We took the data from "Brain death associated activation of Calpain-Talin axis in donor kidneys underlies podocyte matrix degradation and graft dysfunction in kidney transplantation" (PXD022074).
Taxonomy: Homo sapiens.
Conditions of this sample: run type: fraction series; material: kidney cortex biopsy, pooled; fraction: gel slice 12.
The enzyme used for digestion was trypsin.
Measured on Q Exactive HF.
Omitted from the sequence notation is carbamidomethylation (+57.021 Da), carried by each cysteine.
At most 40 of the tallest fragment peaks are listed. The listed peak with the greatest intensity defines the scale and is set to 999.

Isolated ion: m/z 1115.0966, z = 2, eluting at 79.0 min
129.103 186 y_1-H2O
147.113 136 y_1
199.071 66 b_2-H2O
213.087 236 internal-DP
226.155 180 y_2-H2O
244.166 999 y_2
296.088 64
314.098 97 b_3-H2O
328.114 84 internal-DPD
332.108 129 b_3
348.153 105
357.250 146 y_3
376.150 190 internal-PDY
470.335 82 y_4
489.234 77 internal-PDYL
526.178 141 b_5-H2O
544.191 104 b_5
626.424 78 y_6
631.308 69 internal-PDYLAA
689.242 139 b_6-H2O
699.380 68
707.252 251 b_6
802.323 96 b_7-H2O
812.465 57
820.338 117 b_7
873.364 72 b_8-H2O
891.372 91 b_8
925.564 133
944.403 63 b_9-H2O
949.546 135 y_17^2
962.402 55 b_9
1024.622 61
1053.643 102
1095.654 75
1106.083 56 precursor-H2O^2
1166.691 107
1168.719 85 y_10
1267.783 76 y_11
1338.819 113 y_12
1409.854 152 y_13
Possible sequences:
1. (+42.01)-SSDPDYLAAVDKWLGVLLPK [0.85]
Modified residues: acetylation on the N-terminus; Molecular formula: C104H161N23O31; Calculated monoisotopic mass: 2228.1729 Da; Precursor error: +2.6 ppm; Bonds covered: 12 of 19; Protein match: Beta-galactosidase (GLB1, P16278); Measured neutral mass: 2228.179 Da